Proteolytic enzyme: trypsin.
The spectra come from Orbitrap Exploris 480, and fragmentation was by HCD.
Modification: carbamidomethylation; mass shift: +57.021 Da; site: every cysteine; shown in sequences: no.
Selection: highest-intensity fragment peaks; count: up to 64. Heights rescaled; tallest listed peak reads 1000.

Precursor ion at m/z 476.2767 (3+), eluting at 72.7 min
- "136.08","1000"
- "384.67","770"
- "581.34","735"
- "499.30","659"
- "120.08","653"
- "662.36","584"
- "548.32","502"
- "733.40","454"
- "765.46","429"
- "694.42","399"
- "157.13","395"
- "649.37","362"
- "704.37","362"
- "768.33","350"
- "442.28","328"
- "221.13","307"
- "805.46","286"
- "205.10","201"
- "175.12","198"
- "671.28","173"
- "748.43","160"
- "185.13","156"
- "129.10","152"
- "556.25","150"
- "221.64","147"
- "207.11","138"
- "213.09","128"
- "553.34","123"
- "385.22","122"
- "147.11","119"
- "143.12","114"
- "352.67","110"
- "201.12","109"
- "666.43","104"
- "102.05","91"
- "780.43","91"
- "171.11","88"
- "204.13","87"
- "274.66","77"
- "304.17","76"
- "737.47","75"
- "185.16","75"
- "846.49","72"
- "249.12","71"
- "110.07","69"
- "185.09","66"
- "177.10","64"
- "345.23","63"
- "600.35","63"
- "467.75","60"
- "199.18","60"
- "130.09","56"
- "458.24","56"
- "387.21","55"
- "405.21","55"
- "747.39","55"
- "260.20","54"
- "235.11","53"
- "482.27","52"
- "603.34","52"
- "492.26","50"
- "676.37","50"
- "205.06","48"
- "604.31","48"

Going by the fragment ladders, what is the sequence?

The precursor has m/z 476.2767 and charge 3+, which gives a neutral mass of 1425.808 Da.

y ions in order from the C-terminus, measured from water plus a proton (19.018):
y1 175.12: +156.10 = R
y3 345.23: +170.11 = a gap that may be A + V, or G + L/I (this step gives no order)
y4 442.28: +97.05 = P
y5 499.30: +57.02 = G
y6 662.36: +163.06 = Y
y7 733.40: +71.04 = A
y8 846.49: +113.09 = L/I
Going from the last y ion to the whole peptide (MH+): 580.33 = a gap, left open

b ladder from the N-terminus, baseline proton = 1.007:
b(n) 385.22: +384.21 = a gap, left open
b(n) 482.27: +97.05 = P
b(n) 581.34: +99.07 = V
b(n) 694.42: +113.08 = L/I
b(n) 765.46: +71.04 = A

Reading, N- to C-terminus: (384.21 Da)PVLAYGP(170.11 Da)R (unresolved stretches are given as masses). Any L could be I.

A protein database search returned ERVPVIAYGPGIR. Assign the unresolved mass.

- ERV: calculated 384.212, observed 384.21
- GI: calculated 170.106, observed 170.11
Whole peptide: calculated 1425.809 Da, measured 1425.808.

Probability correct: 98%
Peak labels: 102.05 a1, 136.08 imm. Y, 143.12 internal GI-CO, 157.13 internal IA-CO, 171.11 internal GI, 175.12 y1, 185.13 internal IA, 221.64 y4++, 345.23 y3, 385.22 b3, 442.28 y4, 482.27 b4, 499.30 y5, 553.34 a5, 581.34 b5, 662.36 y6, 666.43 a6, 694.42 b6, 733.40 y7, 737.47 a7, 748.43 b7-NH3, 765.46 b7, 846.49 y8
Likely co-fragmented peptide: FGVTPIYR, charge 2, m/z 476.77; its peaks: 205.10 b2, 304.17 b3, 405.21 b4, 548.32 y4, 649.37 y5, 805.46 y7